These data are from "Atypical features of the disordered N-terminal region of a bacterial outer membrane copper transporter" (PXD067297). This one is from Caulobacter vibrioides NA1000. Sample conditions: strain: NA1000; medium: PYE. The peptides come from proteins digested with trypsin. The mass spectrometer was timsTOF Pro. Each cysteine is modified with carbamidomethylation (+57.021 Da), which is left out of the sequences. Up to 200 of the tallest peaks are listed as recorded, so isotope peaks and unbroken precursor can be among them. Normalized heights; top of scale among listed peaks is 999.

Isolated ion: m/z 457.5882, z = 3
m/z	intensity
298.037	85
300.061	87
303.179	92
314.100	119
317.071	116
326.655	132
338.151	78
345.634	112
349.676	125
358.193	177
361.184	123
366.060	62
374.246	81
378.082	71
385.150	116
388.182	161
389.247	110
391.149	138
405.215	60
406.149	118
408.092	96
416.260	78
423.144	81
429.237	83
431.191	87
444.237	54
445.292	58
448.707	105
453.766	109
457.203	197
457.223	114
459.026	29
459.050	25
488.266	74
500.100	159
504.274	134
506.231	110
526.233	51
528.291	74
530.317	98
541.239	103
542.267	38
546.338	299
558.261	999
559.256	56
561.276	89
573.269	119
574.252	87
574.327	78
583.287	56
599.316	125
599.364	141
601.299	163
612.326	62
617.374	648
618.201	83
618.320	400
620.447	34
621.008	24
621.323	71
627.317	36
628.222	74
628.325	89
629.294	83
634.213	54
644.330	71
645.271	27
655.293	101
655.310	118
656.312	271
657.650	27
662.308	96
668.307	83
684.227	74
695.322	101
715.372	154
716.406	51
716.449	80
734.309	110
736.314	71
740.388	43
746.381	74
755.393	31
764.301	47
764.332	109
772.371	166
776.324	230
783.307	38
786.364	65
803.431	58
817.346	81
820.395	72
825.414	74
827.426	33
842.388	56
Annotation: y3 +AKR 374.246, y4 +A 445.292, y5 +T 546.338, y6 +A 617.374, y7 +V 716.449, b5 558.261, b6 +P 655.310, b8 +VA 825.414, y6-H2O 599.364, y12-NH3++ 599.316, b5-NH3 541.239, a6 627.317
Assignment: RQASDPVATAAKR
Confidence: 99%
Modifications: none | Chemical formula: C56H99N21O19 | Intensity explained: 26% | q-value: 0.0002 | Observed mass: 1369.743 Da | Order not fixed by the main ion series: R1-D5, A11-R13